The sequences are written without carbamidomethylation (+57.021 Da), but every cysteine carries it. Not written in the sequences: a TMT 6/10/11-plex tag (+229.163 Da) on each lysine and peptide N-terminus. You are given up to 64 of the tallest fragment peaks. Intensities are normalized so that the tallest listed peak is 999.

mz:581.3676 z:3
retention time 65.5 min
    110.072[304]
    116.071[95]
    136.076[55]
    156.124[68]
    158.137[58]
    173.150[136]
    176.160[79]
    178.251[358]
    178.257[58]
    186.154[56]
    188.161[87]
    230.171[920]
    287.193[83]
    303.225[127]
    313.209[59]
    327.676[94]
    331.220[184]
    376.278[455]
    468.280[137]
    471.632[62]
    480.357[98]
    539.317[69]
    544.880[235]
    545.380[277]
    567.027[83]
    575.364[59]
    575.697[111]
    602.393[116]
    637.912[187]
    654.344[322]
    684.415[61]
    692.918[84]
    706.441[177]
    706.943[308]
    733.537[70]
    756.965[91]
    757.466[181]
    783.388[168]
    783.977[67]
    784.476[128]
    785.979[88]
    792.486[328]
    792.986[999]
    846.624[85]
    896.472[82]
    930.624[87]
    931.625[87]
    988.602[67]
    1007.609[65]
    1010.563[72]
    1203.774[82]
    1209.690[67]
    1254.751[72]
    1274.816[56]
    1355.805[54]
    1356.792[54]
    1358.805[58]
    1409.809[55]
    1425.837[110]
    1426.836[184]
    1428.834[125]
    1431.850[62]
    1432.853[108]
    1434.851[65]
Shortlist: {"THADEILKK": "firm"}
Molecular formula: C70[13C]12H139N16[15N]3O21
Calculated mass: 1741.0707 Da
Precursor error: +5.9 ppm
Intensity explained: 47%
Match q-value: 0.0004
Source protein: Transcriptional regulator, MerR family (Dhaf_2100, B8FRZ8)
Measured neutral mass: 1741.081 Da
Residues whose order the peaks leave open: none
Identified fragments:
- 110.072: imm(H)
- 230.171: tag ion
- 303.225: a1
- 327.676: b4^2
- 331.220: b1
- 376.278: y1
- 468.280: b2
- 480.357: y4^2
- 539.317: b3
- 544.880: y5^2
- 545.380: y5^2+i
- 575.364: p-H2O^3
- 575.697: p-NH3^3
- 602.393: y6^2
- 637.912: y7^2
- 654.344: b4
- 706.441: y8^2
- 733.537: y2
- 783.388: b5
- 846.624: y3
- 896.472: b6
- 1203.774: y6
- 1274.816: y7

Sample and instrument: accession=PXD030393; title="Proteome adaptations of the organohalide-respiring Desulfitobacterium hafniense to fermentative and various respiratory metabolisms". The material is from Desulfitobacterium hafniense DCB-2. Conditions of this sample: strain: DCB-2; material: cells; extract: OFF-Gel peptide fraction; fraction: 09. Digestion enzyme: trypsin. Tandem mass spectra were obtained on Orbitrap Fusion Lumos by means of HCD fragmentation.